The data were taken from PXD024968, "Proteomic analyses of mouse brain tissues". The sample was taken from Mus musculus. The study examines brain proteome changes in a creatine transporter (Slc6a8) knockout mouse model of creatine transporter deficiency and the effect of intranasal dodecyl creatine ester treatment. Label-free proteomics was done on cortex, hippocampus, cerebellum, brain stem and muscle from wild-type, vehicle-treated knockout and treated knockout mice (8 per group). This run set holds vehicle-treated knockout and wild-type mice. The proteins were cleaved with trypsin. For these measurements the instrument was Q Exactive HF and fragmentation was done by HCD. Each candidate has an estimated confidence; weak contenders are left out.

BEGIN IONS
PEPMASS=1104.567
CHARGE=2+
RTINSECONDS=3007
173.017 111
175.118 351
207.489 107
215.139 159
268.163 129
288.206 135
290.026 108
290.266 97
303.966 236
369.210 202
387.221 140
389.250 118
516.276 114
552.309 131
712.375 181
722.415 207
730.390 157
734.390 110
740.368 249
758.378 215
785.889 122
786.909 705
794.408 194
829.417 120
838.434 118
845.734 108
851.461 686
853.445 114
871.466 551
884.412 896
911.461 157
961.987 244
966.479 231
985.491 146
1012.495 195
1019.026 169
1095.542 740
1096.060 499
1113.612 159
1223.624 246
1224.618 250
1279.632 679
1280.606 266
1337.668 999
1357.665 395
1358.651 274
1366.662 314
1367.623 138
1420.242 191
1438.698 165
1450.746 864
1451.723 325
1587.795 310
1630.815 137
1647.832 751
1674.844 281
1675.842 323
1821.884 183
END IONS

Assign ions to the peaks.
| m/z | ion |
|---|---|
| 175.118 | y1 +R |
| 288.206 | y2 +I |
| 389.250 | y3 +T |
| 552.309 | y4 +Y |
| 722.415 | y6 +GL |
| 851.461 | y7 +E |
| 966.479 | y8 +D |
| 1095.542 | y9 +E |
| 1223.624 | y10 +K |
| 1337.668 | y11 +N |
| 1450.746 | y12 +L |
| 1587.795 | y13 +H |
| 794.408 | y13²⁺ |
| 1674.844 | y14 +S |
| 1821.884 | y15 +F |
| 911.461 | y15²⁺ |
| 961.987 | y16²⁺ +T |
| 387.221 | b4 |
| 758.378 | b7 +FSH |
| 871.466 | b8 +L |
| 985.491 | b9 +N |
| 1113.612 | b10 +K |
| 1357.665 | b12 +ED |
| 785.889 | y13-NH3²⁺ |
| 829.417 | y14-NH3²⁺ |
| 268.163 | b3-H2O |
| 369.210 | b4-H2O |
| 516.276 | b5-H2O |
| 740.368 | b7-H2O |
| 853.445 | b8-H2O |
| 1224.618 | b11-H2O |
| 730.390 | a7 |
| 1096.060 | parent-NH3²⁺ |
| 215.139 | TL internal |
| 1675.842 | y14 isotope |

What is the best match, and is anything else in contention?
ATLTFSHLNKEDEGLYTIR
P(correct): 99%
Apparently also in the isolation window: C[Carbamidomethyl]TAGATPLASPGLQPPAEDEAR (2+, m/z 1105.03): y8 884.412, y12 1279.632, y13 1366.662, y16 1647.832